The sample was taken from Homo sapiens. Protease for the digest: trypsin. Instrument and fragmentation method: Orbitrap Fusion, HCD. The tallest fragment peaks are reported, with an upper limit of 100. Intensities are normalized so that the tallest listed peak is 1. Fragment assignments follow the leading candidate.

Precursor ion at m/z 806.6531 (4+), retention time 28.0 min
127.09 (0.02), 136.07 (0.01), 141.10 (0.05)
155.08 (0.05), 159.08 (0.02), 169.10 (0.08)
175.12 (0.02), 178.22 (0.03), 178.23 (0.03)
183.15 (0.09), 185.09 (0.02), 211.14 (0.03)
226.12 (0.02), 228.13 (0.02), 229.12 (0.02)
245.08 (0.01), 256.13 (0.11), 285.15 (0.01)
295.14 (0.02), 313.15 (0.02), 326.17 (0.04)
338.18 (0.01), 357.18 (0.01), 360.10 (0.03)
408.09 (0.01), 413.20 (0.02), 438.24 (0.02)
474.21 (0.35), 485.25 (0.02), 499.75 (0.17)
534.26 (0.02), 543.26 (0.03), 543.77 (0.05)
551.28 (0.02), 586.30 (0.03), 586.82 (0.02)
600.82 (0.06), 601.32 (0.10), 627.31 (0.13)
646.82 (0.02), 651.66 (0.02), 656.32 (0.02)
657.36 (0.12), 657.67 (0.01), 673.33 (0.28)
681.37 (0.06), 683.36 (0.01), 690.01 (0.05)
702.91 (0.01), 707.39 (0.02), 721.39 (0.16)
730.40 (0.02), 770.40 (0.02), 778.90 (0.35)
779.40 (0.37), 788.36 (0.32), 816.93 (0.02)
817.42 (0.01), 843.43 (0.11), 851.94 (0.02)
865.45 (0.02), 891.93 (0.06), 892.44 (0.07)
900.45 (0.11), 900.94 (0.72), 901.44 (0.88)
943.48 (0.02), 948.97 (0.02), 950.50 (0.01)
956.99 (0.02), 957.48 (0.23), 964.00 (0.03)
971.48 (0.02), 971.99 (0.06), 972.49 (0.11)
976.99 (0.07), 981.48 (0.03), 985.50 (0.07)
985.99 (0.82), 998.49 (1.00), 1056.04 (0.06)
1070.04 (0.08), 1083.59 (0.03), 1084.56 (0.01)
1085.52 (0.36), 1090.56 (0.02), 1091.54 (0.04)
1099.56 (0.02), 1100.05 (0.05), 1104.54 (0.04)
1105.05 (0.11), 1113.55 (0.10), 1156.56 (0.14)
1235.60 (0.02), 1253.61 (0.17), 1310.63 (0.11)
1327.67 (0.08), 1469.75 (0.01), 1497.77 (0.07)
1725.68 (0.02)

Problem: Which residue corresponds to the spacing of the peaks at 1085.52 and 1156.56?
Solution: Peak-to-peak difference 71.04; matches alanine (A), residue mass 71.04.

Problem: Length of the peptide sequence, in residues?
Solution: Residues: 28.

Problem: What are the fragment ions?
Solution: 175.12: y1+, 338.18: y2+, 485.25: y3+, 586.30: y4+, 673.33: y5+, 788.36: y6+, 901.44: y7+, 998.49: y8+, 499.75: y8++, 1085.52: y9+, 543.26: y9++, 1156.56: y10+, 1253.61: y11+, 627.31: y11++, 1310.63: y12+, 474.21: b4+, 551.28: b9++, 600.82: b10++, 657.36: b11++, 721.39: b12++, 778.90: b13++, 843.43: b14++, 900.94: b15++, 957.48: b16++, 985.99: b17++, 657.67: b17+++, 690.01: b18+++, 1070.04: b19++, 1113.55: b20++, 981.48: y8-NH3+, 534.26: y9-H2O++, 1235.60: y11-H2O+, 646.82: y12-H2O++, 770.40: b13-NH3++, 891.93: b15-H2O++, 948.97: b16-NH3++, 976.99: b17-H2O++, 1104.54: b20-H2O++, 1105.05: b20-NH3++, 127.09: internal GP-CO, 141.10: internal PA-CO, 155.08: internal GP, 159.08: internal AS, 169.10: internal PA, 183.15: internal PL-CO, 185.09: internal SP, 211.14: internal PL, 226.12: internal PQ, 229.12: internal DL, 245.08: internal N(deam)E, 256.13: internal PAS, 313.15: internal GPAS, 326.17: internal PLD, 357.18: internal IQN(deam), 360.10: internal N(deam)ED, 413.20: internal SPLD, 136.07: imm(Y), 779.40: b13++ M+1, 892.44: b15-H2O++ M+1

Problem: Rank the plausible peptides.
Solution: MARDPQRFVVIQN(deam)EDLGPASPLDSTFYR, near certain

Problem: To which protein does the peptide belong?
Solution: Receptor tyrosine-protein kinase erbB-2 (ERBB2, P04626), residues 979 to 1006.

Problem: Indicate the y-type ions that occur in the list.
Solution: y1, y2, y3, y4, y5, y6, y7, y8, y9, y10, y11 and y12.